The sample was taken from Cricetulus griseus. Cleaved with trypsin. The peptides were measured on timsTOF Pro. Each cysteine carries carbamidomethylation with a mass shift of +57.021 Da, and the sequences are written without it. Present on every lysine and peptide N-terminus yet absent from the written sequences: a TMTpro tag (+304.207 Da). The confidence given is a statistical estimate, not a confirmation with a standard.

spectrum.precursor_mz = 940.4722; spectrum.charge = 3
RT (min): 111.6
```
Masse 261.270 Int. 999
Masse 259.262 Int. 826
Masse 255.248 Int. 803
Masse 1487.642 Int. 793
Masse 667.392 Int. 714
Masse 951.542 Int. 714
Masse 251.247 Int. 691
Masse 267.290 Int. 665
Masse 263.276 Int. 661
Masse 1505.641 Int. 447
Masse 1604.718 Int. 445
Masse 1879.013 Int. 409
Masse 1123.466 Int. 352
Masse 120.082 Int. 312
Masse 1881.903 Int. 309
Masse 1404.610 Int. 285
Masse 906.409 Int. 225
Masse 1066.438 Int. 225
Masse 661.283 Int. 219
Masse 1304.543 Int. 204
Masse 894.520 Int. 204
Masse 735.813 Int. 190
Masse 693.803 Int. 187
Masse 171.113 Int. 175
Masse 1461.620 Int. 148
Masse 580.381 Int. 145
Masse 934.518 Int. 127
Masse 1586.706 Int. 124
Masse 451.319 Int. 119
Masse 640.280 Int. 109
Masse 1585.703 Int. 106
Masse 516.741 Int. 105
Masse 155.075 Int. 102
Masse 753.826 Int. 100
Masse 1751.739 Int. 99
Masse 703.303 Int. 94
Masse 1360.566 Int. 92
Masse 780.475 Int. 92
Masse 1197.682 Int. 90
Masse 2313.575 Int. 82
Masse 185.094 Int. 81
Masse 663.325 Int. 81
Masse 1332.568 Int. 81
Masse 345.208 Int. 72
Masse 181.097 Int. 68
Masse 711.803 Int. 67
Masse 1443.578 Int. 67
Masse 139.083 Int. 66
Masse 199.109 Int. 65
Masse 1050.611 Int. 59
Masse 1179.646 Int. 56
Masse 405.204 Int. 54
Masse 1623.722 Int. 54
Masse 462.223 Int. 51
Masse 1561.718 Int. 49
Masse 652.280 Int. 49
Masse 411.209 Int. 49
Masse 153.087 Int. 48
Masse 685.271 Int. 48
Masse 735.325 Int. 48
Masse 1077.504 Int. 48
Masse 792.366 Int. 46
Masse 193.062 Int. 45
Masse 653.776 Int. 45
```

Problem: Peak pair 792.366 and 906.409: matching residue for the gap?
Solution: Delta = 114.043; match: asparagine (N) (residue mass 114.043).

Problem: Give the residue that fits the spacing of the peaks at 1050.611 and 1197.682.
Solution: A residue mass of 147.068, that of phenylalanine (F), matches the observed gap of 147.071.

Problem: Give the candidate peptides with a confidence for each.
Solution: ENDENCGPTTTVFVGNISEK
Estimated confidence: 99%

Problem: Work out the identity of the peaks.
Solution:
451.319 y1
667.392 y3
780.475 y4
894.520 y5
951.542 y6
1050.611 y7
1197.682 y8
663.325 b3
792.366 b4
906.409 b5
1066.438 b6
1123.466 b7
934.518 y6-NH3
1304.543 b9-NH3
1404.610 b10-H2O
1505.641 b11-H2O
1604.718 b12-H2O
120.082 imm. F

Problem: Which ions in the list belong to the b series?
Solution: b3, b4, b5, b6 and b7.